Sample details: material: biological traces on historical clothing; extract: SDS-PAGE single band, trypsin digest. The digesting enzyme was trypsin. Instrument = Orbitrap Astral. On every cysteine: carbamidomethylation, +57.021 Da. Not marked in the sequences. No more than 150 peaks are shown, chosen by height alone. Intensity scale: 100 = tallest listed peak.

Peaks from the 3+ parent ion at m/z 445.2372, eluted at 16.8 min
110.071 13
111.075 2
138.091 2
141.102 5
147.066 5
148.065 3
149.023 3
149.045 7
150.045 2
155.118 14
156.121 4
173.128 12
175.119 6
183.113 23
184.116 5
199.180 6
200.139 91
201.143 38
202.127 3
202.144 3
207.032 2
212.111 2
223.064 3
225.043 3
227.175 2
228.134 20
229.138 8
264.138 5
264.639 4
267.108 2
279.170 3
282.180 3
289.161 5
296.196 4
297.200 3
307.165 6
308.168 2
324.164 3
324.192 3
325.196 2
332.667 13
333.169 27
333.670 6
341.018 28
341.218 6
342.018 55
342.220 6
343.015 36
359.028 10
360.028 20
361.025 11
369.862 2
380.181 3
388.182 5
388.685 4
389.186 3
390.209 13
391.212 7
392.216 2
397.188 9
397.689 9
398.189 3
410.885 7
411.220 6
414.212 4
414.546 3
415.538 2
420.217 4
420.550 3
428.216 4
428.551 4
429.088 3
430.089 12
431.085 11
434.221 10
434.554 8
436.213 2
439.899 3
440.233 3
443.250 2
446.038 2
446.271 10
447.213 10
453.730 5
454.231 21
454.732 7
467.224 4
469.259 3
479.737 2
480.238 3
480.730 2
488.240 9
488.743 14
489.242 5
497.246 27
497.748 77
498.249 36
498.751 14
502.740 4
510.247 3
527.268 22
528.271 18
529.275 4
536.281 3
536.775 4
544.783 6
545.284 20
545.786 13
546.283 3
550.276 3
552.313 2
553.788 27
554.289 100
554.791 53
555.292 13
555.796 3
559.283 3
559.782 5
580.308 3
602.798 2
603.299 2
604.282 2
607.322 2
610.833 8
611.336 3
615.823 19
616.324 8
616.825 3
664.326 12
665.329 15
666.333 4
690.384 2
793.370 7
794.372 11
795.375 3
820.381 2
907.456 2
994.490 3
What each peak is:
110.07 imm H
111.08 imm H iso1
175.12 y1
200.14 a2
228.13 b2
229.14 b2 iso1
264.14 y4^2
289.16 y2
324.19 b3-NH3
332.67 y5^2
341.22 b3
388.18 y6-H2O^2
388.69 y6-H2O^2 iso1
389.19 y6-H2O^2 iso2
390.21 y3
391.21 y3 iso1
392.22 y3 iso2
397.19 y6^2
397.69 y6^2 iso1
398.19 y6^2 iso2
443.25 internal LSLE
453.73 y7^2
467.22 internal SLEH
488.24 y8-H2O^2
497.25 y8^2
527.27 y4
544.78 y9-H2O^2
553.79 y9^2
664.33 y5
793.37 y6
ID: NLLSLEHHTNR
Assignment confidence: secure
Modifications: none; Molecular formula: C56H92N20O18; Precursor mass error: -0.1 ppm; Intensity explained: 25%; Backbone bonds with an ion: 9 of 10; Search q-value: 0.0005